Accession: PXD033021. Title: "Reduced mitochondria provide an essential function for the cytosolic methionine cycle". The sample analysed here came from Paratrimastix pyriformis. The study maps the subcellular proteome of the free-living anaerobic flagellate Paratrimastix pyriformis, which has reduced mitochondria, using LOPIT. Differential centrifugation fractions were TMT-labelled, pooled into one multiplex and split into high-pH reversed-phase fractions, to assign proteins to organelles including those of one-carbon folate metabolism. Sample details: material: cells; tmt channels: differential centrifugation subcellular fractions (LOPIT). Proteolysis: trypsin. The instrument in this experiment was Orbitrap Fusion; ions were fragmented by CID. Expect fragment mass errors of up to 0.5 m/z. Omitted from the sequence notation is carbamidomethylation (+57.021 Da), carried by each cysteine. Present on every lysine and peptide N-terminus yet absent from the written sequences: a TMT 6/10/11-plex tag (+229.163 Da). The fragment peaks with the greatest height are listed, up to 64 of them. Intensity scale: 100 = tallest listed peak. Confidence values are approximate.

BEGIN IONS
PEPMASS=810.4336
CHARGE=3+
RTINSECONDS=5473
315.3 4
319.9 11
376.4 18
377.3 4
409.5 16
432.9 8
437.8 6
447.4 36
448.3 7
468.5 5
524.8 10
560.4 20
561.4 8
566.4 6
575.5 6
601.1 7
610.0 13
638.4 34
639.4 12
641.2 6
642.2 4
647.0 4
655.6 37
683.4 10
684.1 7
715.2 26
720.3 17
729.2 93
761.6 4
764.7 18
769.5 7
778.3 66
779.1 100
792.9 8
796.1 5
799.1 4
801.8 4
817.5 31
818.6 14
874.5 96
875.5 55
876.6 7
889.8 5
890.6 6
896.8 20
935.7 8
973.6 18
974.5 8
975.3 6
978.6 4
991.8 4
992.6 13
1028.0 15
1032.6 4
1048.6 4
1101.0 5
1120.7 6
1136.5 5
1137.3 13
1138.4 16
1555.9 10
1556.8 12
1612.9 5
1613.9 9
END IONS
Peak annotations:
- 874.5: y6
- 729.2: b10++
- 778.3: b11++
- 875.5: y6 13C
- 655.6: b9++
- 447.4: y2
- 638.4: b3
- 817.5: y5
- 896.8: y14++
- 560.4: y3
- 376.4: y1
- 973.6: y7
- 409.5: y5++
- 818.6: y5 13C
- 1556.8: b11 13C
- 639.4: b3 13C
- 319.9: b3++
- 1555.9: b11
- 524.8: b7++
- 432.9: b5++
- 974.5: y7 13C
- 561.4: y3 13C
- 448.3: y2 13C
- 769.5: b11-H2O++
- 575.5: b8++
- 566.4: b8-H2O++
- 1120.7: y8
- 437.8: y6++
- 468.5: b6++
- 1612.9: b12
- 1048.6: b7
- 377.3: y1 13C
Peptide: HRDPEALTCFVGPCLAK
Confidence: firm, 99%
Runners-up: none in contention
Mods: only the fixed ones; Chemical formula: C101[13C]8H175N27[15N]2O29S2; Calculated mass: 2428.2761 Da; Matched intensity: 66%; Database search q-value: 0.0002; Precursor neutral mass: 2428.279 Da; Order not fixed by the main ion series: H1-D3, P4-E5, P13-C14